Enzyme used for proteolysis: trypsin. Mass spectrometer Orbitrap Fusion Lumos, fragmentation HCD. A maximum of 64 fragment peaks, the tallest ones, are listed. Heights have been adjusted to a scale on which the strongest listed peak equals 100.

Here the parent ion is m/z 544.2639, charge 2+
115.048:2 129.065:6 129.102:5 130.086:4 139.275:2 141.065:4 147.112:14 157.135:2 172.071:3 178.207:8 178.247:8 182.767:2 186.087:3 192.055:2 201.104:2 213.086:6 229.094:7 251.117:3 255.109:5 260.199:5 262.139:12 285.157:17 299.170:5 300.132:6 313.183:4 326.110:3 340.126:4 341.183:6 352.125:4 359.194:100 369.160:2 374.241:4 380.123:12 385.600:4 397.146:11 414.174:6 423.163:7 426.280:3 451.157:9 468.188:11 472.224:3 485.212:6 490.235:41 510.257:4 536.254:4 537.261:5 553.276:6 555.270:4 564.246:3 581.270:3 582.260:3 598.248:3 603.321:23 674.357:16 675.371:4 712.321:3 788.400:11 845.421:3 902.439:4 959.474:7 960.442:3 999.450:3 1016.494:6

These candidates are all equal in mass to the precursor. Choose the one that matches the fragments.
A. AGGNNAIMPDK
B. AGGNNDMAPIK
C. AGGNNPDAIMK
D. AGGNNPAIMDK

Answer A: AGGNNAIMPDK. Tally of matched b and y ions: 15 for A, 11 for B, 10 for C and 12 for D.

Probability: 0.99
Assigned peaks: b2 (129.065), y1-H2O (129.102), y1-NH3 (130.086), y1 (147.112), GN internal (172.071), b3 (186.087), PD internal (213.086), NN internal (229.094), y2 (262.139), NAI internal (299.170), b4 (300.132), y3-H2O (341.183), y3 (359.194), b5-NH3 (397.146), b5 (414.174), b6-NH3 (468.188), y4-H2O (472.224), b6 (485.212), y4 (490.235), b7-NH3 (581.270), y5 (603.321), y6 (674.357), b8-NH3 (712.321), y7 (788.400), y8 (902.439), y9 (959.474), y10-NH3 (999.450), y10 (1016.494)